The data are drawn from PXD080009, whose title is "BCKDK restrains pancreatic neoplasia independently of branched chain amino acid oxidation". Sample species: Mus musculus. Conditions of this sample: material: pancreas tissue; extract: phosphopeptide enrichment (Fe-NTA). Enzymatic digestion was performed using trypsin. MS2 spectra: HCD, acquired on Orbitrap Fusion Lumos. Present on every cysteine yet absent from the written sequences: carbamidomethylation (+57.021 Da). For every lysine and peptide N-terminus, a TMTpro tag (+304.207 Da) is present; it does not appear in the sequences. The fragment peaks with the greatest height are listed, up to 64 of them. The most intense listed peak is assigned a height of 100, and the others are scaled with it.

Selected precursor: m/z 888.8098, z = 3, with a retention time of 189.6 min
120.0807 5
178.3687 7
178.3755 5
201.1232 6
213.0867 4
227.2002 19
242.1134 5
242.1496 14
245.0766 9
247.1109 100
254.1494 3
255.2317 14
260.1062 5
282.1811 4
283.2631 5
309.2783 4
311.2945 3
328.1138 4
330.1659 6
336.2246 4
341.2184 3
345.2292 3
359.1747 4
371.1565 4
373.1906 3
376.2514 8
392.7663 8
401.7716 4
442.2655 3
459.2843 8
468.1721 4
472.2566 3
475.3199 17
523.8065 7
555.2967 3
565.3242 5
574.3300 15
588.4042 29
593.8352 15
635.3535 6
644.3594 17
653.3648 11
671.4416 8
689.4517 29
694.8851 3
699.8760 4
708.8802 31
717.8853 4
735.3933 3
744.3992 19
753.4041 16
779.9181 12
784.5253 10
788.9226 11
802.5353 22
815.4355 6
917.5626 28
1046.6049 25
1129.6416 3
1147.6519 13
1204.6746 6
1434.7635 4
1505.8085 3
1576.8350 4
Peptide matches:
1. AVLTIDETGTEAAAVTVLQMVPM 99%
Mods: only the fixed ones | Calculated monoisotopic mass: 2663.4086 Da | Error: -0.4 ppm | Matched intensity: 54% | Bond coverage: 13 of 22 | Precursor neutral mass: 2663.408 Da
Peaks accounted for: 247.11 y2 | 588.40 b3 | 689.45 b4 | 917.56 b6 | 1046.60 b7 | 802.54 b5 | 475.32 b2 | 242.15 int. LQ | 1147.65 b8 | 784.53 b5-H2O | 245.08 int. DE | 376.25 b1 | 671.44 b4-H2O | 1204.67 b9 | 330.17 int. TID | 201.12 int. VT | 260.11 int. QM | 1434.76 b11 | 359.17 int. QMV | 1576.84 b13 | 472.26 int. VLQM | 1505.81 b12 | 373.19 int. LQM | 1129.64 b8-H2O | 341.22 int. VLQ | 442.27 int. TVLQ